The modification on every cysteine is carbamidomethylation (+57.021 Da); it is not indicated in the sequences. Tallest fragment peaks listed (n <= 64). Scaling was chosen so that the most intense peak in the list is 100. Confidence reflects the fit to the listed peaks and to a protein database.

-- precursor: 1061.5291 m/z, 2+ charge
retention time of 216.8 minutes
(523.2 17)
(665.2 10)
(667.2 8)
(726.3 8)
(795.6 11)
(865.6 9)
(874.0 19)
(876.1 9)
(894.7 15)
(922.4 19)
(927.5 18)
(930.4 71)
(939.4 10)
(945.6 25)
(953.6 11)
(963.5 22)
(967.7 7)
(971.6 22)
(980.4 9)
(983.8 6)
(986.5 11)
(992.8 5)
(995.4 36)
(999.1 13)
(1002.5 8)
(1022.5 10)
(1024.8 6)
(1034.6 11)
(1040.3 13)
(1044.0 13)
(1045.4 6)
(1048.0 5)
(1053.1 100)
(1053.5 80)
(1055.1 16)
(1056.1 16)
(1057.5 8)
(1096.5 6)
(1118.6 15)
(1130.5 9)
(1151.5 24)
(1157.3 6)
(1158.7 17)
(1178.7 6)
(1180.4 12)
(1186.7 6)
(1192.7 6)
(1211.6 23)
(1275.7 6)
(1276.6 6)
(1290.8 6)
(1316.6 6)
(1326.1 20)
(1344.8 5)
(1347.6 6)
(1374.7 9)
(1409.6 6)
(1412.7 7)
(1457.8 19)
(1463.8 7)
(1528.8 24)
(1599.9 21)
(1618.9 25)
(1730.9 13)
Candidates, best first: {"FDIKPIGTVEEDIAAMMAGN": "confident"}
PTMs: none | Calculated monoisotopic mass: 2121.0122 Da | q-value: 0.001
Peak labels:
parent-17^2 1053.5
y18^2 930.4
b19^2 995.4
y16 1618.9
y11 1151.5
b14 1528.8
b9 971.6
b15 1599.9
b13 1457.8
y17^2 874.0
y5 523.2
b16 1730.9
b9-18 953.6
y7 665.2
y10 1022.5
b12 1344.8

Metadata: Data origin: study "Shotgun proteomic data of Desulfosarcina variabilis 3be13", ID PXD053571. Sample organism: Desulfosarcina variabilis str. Montpellier. Conditions of this sample: strain: 3be13; material: cell pellet. Enzymatic digestion was performed using trypsin. These spectra were measured on Bruker Daltonics amaZon series. Low-resolution MS/MS; allow 0.5 m/z on fragment masses.